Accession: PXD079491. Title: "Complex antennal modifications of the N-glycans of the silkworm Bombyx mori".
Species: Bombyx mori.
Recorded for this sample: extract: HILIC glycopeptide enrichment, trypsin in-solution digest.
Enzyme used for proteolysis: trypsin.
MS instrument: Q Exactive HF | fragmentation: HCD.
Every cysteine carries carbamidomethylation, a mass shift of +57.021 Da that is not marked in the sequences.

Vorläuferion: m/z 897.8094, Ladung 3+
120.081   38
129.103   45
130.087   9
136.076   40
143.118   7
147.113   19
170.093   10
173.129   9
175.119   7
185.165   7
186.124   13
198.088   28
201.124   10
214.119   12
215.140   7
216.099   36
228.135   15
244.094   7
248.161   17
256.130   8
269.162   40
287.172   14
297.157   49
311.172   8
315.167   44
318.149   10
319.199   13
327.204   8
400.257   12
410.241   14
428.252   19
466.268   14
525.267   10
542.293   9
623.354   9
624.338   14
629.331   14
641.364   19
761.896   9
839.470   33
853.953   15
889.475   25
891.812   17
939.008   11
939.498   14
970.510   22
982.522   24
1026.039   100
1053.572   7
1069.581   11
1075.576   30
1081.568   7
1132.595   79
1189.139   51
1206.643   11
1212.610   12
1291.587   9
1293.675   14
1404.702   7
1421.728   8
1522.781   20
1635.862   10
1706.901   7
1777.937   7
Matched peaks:
1026.04: y19++
1132.60: y21++
1189.14: y22++
297.16: b4-H2O+
129.10: y1-H2O+
315.17: b4+
136.08: Y immonium
120.08: F immonium
216.10: b3+
839.47: y7+
1075.58: y20++
198.09: b3-H2O+
889.48: y16++
982.52: y18++
970.51: y8+
1522.78: y13+
428.25: b5+
641.36: b7+
147.11: y1+
248.16: y2+
891.81: p-H2O+++
228.14: int. IN
853.95: y15++
624.34: b7-NH3+
287.17: a4+
1293.68: y11+
466.27: y4+
410.24: b5-H2O+
629.33: y5+
319.20: y3+
186.12: int. NV-CO
400.26: a5+
214.12: int. NV
939.01: y17++
1069.58: y9+
1206.64: y10+
1635.86: y14+
525.27: b6-NH3+
201.12: int. TV
130.09: y1-NH3+
761.90: y13++
173.13: int. TV-CO
542.29: b6+
623.35: b7-H2O+
1421.73: y12+
327.20: int. VIN
1706.90: y15+
1777.94: y16+
215.14: int. LT
1404.70: y12-NH3+
Best hit: GGTVINVSSVAALTQSHVMPIYFATK
Reliability: 99%
Modifications: none
Calculated monoisotopic mass: 2690.4102 Da
Error: -1.4 ppm
Matched intensity: 88%
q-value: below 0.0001
Source protein: Alcohol dehydrogenase (A0A8R2LXB5)
Position in protein: 134-159
Species: Bombyx mori
Observed mass: 2690.406 Da